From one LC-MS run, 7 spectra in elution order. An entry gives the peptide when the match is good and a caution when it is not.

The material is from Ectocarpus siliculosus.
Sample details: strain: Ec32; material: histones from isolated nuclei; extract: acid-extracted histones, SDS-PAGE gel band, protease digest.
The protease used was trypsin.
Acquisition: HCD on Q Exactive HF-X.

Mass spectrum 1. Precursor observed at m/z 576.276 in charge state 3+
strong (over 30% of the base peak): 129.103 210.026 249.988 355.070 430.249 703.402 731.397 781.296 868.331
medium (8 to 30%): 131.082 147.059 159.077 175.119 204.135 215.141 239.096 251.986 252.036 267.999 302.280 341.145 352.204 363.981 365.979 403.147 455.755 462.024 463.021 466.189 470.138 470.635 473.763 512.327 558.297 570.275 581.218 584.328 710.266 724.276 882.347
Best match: no confident match

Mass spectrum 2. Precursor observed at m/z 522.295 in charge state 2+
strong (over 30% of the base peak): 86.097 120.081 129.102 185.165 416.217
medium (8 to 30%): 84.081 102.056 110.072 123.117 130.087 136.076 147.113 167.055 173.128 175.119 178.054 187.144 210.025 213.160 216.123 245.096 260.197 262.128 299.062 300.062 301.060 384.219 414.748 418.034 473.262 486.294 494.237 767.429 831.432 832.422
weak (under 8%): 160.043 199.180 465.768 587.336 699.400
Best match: IVPM(ox)TPELK
Posterior probability: 80%
Alternative assignments: none
Marked peaks: 84.08 is imm K-17, 86.10 is imm L/I, 102.06 is imm E, 129.10 is y1-18, 130.09 is y1-17, 147.11 is y1, 185.17 is a2, 213.16 is b2, 245.10 is int PM(ox), 260.20 is y2, 384.22 is y7-64^2, 416.22 is y7^2, 486.29 is y4, 587.34 is y5, 767.43 is y7-64, 831.43 is y7

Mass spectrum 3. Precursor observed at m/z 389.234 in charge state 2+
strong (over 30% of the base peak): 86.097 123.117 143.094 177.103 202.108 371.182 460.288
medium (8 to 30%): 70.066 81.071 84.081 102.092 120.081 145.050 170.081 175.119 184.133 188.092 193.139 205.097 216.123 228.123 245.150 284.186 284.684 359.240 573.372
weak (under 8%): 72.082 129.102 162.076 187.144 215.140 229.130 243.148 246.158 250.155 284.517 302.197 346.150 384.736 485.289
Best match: GFITIAR
Posterior probability: 90%
Alternative assignments: none
Monoisotopic mass: 776.4545 Da
Intensity explained: 32%
Order not shown by the fragments: G1-F2
Marked peaks: 86.10 is imm L/I, 120.08 is imm F, 175.12 is y1, 177.10 is a2, 205.10 is b2, 229.13 is y2-17, 246.16 is y2, 359.24 is y3, 460.29 is y4, 573.37 is y5

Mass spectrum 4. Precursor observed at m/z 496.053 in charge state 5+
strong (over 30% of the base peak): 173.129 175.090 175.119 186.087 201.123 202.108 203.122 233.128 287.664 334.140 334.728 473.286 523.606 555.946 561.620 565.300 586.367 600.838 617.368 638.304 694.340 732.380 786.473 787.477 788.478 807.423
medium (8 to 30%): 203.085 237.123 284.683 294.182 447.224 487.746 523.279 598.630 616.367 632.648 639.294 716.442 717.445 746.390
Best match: not identified

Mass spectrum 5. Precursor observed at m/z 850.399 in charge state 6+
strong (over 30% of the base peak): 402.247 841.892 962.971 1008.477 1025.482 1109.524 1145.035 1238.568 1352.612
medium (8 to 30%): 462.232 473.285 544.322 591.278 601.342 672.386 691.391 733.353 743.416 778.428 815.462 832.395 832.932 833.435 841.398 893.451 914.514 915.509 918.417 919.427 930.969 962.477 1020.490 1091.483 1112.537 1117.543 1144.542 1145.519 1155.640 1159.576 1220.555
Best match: none found

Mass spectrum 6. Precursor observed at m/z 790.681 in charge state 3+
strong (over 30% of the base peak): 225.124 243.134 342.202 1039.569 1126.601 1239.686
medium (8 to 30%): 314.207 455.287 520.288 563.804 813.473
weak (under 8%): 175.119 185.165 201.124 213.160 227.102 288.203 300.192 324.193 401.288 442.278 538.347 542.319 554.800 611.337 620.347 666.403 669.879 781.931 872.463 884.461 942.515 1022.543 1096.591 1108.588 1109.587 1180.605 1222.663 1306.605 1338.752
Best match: FSWNDDADLPDWFVDDEKR
Posterior probability: 35%
Alternative assignments: none
Marked peaks: 175.12 is y1, 1306.61 is y10

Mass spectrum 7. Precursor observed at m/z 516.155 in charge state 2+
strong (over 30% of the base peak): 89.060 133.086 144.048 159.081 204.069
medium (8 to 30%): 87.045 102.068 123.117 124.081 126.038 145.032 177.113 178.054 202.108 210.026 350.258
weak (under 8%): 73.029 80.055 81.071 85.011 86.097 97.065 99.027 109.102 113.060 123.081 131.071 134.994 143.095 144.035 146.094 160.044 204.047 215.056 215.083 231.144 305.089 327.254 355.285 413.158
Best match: unidentified